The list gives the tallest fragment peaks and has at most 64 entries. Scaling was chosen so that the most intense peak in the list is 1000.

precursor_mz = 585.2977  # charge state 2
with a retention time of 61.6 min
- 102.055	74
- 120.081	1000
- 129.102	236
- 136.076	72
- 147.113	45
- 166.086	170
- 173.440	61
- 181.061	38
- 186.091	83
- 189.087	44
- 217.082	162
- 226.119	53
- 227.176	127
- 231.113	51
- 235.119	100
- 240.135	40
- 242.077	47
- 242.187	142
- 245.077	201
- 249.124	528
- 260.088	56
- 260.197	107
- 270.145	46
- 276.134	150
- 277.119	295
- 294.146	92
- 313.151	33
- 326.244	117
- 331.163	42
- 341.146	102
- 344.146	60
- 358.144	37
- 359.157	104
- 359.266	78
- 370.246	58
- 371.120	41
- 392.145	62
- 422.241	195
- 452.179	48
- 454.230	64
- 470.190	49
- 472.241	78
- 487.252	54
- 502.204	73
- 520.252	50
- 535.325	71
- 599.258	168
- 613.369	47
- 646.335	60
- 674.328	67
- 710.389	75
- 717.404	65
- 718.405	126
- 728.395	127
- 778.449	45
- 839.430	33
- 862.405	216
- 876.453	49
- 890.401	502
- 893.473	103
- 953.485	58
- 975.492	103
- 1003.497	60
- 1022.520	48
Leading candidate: FEDGSVLKQF
Confidence in the match: almost certain
Modifications: none
Formula: C54H80N12O17
Matched intensity: 43%
Backbone bonds with an ion: 7 of 9
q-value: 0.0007
Precursor neutral mass: 1168.581 Da
Fragment assignments: {"120.08": "imm(F)", "249.12": "a2", "277.12": "b2", "422.24": "y3", "166.09": "y1", "276.13": "y2-H2O", "359.16": "int(DGSV)", "893.47": "y8", "294.15": "y2", "102.06": "imm(E)", "535.33": "y4", "392.15": "b3", "370.25": "int(LKQ)", "260.09": "int(DGS)", "876.45": "b8", "1022.52": "y9", "242.08": "int(DGS-H2O)", "778.45": "y7"}

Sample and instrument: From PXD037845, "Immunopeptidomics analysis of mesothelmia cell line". Species of origin: Homo sapiens. A protease was not used on the sample before the peptides were measured. The spectra were recorded on Orbitrap Fusion.